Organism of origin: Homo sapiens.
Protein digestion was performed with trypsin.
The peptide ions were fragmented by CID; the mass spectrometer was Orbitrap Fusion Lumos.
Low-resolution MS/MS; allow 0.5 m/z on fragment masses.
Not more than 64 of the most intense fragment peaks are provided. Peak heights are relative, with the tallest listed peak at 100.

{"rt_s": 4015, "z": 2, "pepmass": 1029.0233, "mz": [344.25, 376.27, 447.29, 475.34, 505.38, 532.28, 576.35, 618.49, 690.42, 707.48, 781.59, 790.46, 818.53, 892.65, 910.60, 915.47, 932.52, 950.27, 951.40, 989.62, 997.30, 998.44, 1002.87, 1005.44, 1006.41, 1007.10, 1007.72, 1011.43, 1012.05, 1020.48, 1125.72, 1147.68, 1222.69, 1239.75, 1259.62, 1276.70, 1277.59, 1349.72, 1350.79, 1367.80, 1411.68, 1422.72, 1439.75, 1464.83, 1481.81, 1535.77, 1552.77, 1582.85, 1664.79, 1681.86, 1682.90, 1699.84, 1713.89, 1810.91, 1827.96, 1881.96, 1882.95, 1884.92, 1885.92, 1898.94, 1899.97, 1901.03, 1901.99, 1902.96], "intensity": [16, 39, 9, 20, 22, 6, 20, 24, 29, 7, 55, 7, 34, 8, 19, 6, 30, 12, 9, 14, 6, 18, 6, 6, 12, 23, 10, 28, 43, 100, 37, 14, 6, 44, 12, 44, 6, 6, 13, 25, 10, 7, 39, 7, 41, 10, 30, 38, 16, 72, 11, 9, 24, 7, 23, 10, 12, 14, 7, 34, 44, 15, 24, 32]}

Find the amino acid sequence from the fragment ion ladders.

The 2+ precursor at m/z 1029.0233 corresponds to a neutral mass of 2056.032 Da.

y ladder, read from the C-terminal end, beginning with water plus a proton (19.018):
y1 376.27: +357.25 = K(+229.16)
y2 505.38: +129.11 = E
y3 618.49: +113.11 = L/I
y4 781.59: +163.10 = Y
y5 910.60: +129.01 = E
y7 1125.72: +215.12 = possibly N + T, or Q + S
y8 1239.75: +114.03 = N
y9 1367.80: +128.05 = Q
y10 1481.81: +114.01 = N
y11 1582.85: +101.04 = T
y12 1713.89: +131.04 = M
What remains between the final y ion and the whole peptide (MH+)? 343.15 = N with the terminal +229.16

b ions: N-terminus first, starting mass one proton (1.007):
b1 344.25: +343.24 = N with the terminal +229.16
b2 475.34: +131.09 = M
b3 576.35: +101.01 = T
b4 690.42: +114.07 = N
b5 818.53: +128.11 = Q
b6 932.52: +113.99 = N
b8 1147.68: +215.16 = possibly N + T, or Q + S
b9 1276.70: +129.02 = E
b10 1439.75: +163.05 = Y
b11 1552.77: +113.02 = L/I
b12 1681.86: +129.09 = E
What is left from the last b ion to MH+ less water: 357.17 = K(+229.16)

Putting the steps together: [+229.1629]-NMTNQN(215.16 Da)EYLEK[+229.1629]. This is not a full sequence. Each L may be isoleucine.

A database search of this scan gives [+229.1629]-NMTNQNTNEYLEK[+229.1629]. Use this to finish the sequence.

215.16: TN, 215.091 by calculation
The whole peptide comes to 2056.030 Da, against 2056.032 measured.

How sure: confident
Ions assigned:
b1: 344.25
y1: 376.27
a2: 447.29
b2: 475.34
y2: 505.38
b3: 576.35
y3: 618.49
b4: 690.42
y4: 781.59
a5: 790.46
b5: 818.53
y5-18: 892.65
y5: 910.60
b6-17: 915.47
b6: 932.52
a7: 1005.44
parent-18^2: 1020.48
y7: 1125.72
b8: 1147.68
y8-17: 1222.69
y8: 1239.75
b9-17: 1259.62
b9: 1276.70
b9 M+1: 1277.59
y9-18: 1349.72
y9-17: 1350.79
y9: 1367.80
b10-17: 1422.72
b10: 1439.75
y10-17: 1464.83
y10: 1481.81
b11-17: 1535.77
b11: 1552.77
y11: 1582.85
b12-17: 1664.79
b12: 1681.86
b12 M+1: 1682.90
y12: 1713.89